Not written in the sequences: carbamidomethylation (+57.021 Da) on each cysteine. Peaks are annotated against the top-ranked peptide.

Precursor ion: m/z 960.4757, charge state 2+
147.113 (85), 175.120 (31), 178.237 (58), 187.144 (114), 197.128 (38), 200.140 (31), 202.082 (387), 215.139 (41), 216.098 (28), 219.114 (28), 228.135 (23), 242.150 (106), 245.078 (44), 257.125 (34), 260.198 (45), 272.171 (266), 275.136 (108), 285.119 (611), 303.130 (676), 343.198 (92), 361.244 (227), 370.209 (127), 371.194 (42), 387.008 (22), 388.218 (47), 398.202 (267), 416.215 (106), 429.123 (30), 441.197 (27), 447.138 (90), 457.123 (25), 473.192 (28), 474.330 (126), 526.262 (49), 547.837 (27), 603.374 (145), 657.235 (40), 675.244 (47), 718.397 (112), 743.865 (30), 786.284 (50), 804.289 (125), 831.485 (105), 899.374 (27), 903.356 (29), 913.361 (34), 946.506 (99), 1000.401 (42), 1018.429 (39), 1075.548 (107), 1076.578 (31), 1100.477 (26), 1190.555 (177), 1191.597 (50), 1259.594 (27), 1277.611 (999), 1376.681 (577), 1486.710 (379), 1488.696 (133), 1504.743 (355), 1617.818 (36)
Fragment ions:
147.113: y1
187.144: internal TI-CO
197.128: internal TI-H2O
200.140: internal QV-CO
202.082: b2
215.139: internal TI
216.098: internal NT
228.135: internal QV
242.150: internal IQ
245.078: internal DE
260.198: y2
275.136: a3
285.119: b3-H2O
303.130: b3
343.198: internal TIQ
361.244: y3
388.218: a4
398.202: b4-H2O
416.215: b4
447.138: internal SDED
473.192: internal DEDL
474.330: y4
526.262: b5-H2O
603.374: y5
718.397: y6
743.865: y13-H2O++
831.485: y7
946.506: y8
1075.548: y9
1259.594: y11-H2O
1277.611: y11
1376.681: y12
1486.710: y13-H2O
1504.743: y13
1617.818: y14
Peptide call: SNTIQVSDEDLDEITIK
Certainty: 0.99
Precursor mass error: -0.1 ppm
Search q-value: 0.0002
From protein: Uncharacterized protein LOC113495034 (LOC113495034, A0A7E5VMI8)
Residues: 43-59
Species: Trichoplusia ni
Neutral mass: 1918.937 Da
Residues the ladder does not order: S1-N2, S7-D8

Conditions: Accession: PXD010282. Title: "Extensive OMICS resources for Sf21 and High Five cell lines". Species in the dataset: Spodoptera frugiperda and Trichoplusia ni. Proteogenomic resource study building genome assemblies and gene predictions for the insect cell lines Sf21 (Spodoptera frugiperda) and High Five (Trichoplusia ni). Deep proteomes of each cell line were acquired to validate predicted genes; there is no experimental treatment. Conditions of this sample: strain: High Five; material: cells; extract: tryptic peptides, high pH reversed-phase prefractionated; method: MaxQuant Andromeda peak list, HCD FTMS. Proteolytic enzyme: trypsin. Fragments with a clear isotope pattern were recalculated as singly charged ions.